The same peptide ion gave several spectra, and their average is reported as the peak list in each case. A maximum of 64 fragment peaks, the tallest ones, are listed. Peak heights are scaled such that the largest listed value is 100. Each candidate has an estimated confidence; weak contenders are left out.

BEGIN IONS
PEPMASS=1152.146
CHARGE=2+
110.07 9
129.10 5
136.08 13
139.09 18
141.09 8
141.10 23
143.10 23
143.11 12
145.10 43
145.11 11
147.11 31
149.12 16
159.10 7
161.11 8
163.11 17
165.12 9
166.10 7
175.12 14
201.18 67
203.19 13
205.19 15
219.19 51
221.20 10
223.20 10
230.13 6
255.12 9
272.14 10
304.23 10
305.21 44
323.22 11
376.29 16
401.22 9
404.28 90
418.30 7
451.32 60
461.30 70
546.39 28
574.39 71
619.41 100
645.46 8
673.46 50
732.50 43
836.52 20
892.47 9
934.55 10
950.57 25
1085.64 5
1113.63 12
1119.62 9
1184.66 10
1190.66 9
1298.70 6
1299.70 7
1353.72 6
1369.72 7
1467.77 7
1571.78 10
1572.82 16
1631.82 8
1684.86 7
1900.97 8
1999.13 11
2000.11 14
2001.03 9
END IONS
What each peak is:
m/z 451.32: y1
m/z 619.41: y3
m/z 732.50: y4
m/z 934.55: y6
m/z 1119.62: y8
m/z 1190.66: y9
m/z 1353.72: y10
m/z 1467.77: y11
m/z 404.28: b1
m/z 461.30: b2
m/z 574.39: b3
m/z 673.46: b4
m/z 836.52: b5
m/z 950.57: b6
m/z 1113.63: b7
m/z 1184.66: b8
m/z 1298.70: b9
m/z 1369.72: b10
m/z 1571.78: b12
m/z 1684.86: b13
m/z 376.29: a1
m/z 546.39: a3
m/z 645.46: a4
m/z 1085.64: a7
m/z 136.08: imm. Y
m/z 305.21: intact tag
m/z 1299.70: b9 iso1
Peptide call: (itraq8)-VGIVYNYANASDLPAK(itraq8)
Confidence: high
PTMs: an iTRAQ 8-plex tag on the N-terminus and an iTRAQ 8-plex tag on K16; Theoretical neutral mass: 2302.2783 Da; Protein: L-asparaginase 2 (ansB, P00805); Order taken from the database: S11-D12, P14-A15

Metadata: Material from Escherichia coli was analysed. These are HCD spectra.